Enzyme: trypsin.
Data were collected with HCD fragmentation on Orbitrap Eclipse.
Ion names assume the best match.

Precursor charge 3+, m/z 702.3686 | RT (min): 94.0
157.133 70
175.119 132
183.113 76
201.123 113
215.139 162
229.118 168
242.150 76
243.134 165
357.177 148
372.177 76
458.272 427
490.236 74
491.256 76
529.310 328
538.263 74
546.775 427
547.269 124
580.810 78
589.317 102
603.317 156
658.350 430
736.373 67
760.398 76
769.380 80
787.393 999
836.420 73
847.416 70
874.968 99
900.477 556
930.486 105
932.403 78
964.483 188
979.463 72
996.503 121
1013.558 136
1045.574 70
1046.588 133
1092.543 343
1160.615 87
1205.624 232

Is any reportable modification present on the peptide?
Nope.

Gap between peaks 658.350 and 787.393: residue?
The peaks are 129.043 apart, matching glutamate (E) with residue mass 129.043.

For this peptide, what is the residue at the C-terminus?
Arginine, symbol R.

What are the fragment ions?
175.119 (y1); 458.272 (y4); 529.310 (y5); 658.350 (y6); 787.393 (y7); 900.477 (y8); 1013.558 (y9); 874.968 (y16++); 996.503 (y18++); 229.118 (b2); 357.177 (b3); 836.420 (b8); 964.483 (b9); 1092.543 (b10); 546.775 (b10++); 1205.624 (b11); 603.317 (b11++); 769.380 (y7-H2O); 930.486 (y17-NH3++); 538.263 (b10-NH3++); 201.123 (a2); 215.139 (internal IE-CO); 242.150 (internal LQ); 243.134 (internal IE); 372.177 (internal IEE)

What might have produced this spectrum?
{"LDQAASHLQQLIEEAPSVR": "99%"}

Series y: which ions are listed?
y1, y4, y5, y6, y7, y8, y9, y16 and y18.

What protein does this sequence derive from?
General transcription factor IIH subunit 4 (H671_1g3175, A0A061IKW4), residues 1441 to 1459; it is shared, with other genes numbering 1.

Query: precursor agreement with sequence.
Against the calculated m/z of 702.3710, the error is -3.5 ppm.